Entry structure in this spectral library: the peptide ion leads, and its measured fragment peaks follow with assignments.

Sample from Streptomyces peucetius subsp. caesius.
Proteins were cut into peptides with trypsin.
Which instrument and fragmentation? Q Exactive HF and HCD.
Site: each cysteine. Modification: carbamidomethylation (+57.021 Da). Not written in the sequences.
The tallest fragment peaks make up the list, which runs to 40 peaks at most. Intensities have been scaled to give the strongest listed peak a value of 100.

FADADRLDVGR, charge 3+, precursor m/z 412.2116
86.097	15	imm(L/I)
102.055	2	?
103.055	6	?
110.072	2	?
112.087	3	imm(R-NH3)
116.071	3	?
120.070	2	?
120.081	100	imm(F)
129.103	4	?
136.076	2	?
141.066	2	?
141.102	2	?
158.092	5	y1-NH3
159.077	4	int AD-CO
175.119	10	y1
187.072	4	int AD
187.145	2	?
191.118	15	a2
215.115	2	y2-NH3
219.113	4	b2
224.773	2	?
232.140	2	y2
301.510	2	?
331.209	18	y3
358.214	8	y6^2+
368.186	2	?
385.217	2	int DRL
400.233	2	?
403.705	2	?
415.722	2	?
446.237	2	y4
451.247	19	y8^2+
508.760	17	y9^2+
544.278	17	y10^2+
559.321	3	y5
571.285	4	?
676.415	3	?
686.309	5	?
757.347	5	?
813.418	2	y7-NH3
Assignment confidence: 99%

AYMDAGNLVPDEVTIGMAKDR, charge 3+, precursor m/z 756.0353
172.072	13	int GN
175.119	23	y1
201.124	7	int VT
207.113	69	a2
213.087	13	int PD
226.119	7	?
230.114	8	?
235.108	32	b2
243.109	11	int AGN
247.076	10	int MD
258.110	10	?
285.157	21	int GNL
328.198	9	?
339.203	7	?
342.130	17	int PDE
356.192	12	int AGNL
410.242	8	?
441.199	11	int VPDE
471.221	12	?
485.307	9	?
489.276	7	y4
512.267	17	?
524.234	7	?
525.264	6	?
644.375	12	?
666.335	34	y12^2+
677.341	33	y6
678.337	10	?
715.871	7	y13^2+
790.431	11	y7
804.446	8	?
825.461	7	?
891.474	25	y8
916.484	16	?
990.549	11	y9
1029.556	7	?
1119.581	9	y10
1157.558	6	?
1331.663	100	y12
1430.724	8	y13
Assignment confidence: 99%

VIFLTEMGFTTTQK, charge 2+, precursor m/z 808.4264
120.081	61	imm(F)
129.103	9	y1-H2O
130.087	5	y1-NH3
147.113	9	y1
185.128	5	?
185.165	95	a2
203.102	5	int TT
213.160	100	b2
215.140	9	int LT
230.115	8	int TQ
231.098	7	int TE
233.165	44	int IF-CO
257.161	7	y2-H2O
258.143	11	y2-NH3
261.160	28	int IF
275.172	7	y2
301.495	5	?
315.207	17	?
344.197	16	int FLT-H2O
360.229	51	b3
362.207	11	int FLT
376.220	22	y3
443.266	6	?
457.282	5	?
473.239	5	?
477.268	18	y4
548.221	5	?
572.303	5	?
578.315	22	y5
725.382	13	y6
732.302	4	?
782.404	44	y7
913.444	34	y8
1024.476	6	y9-H2O
1042.488	25	y9
1125.516	5	y10-H2O
1143.535	51	y10
1256.618	18	y11
1403.681	19	y12
1405.672	5	?
Assignment confidence: 99%

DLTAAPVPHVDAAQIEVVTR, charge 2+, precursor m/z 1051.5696
169.133	9	int PV-CO
173.092	5	int TA
175.119	10	y1
197.129	7	int PV
201.123	13	a2
229.118	8	b2
235.119	33	int PH
244.129	5	int TAA
276.167	5	y2
301.523	8	?
312.155	33	b3-H2O
330.166	15	b3
341.218	5	?
359.155	10	?
375.233	7	y3
383.192	45	b4-H2O
401.203	14	b4
409.209	6	?
444.247	8	a5
449.212	7	int PHVD
454.229	11	b5-H2O
472.240	22	b5
474.307	11	y4
569.291	7	b6
603.344	6	y5
669.359	8	y12^2+
717.888	53	y13^2+
815.956	13	y15^2+
816.444	5	?
844.482	5	y7
851.466	6	y16^2+
902.474	6	b9
915.526	10	y8
986.562	27	y9
1101.591	29	y10
1200.659	28	y11
1337.711	9	y12
1434.770	100	y13
1630.894	68	y15
1701.924	7	y16
Assignment confidence: 99%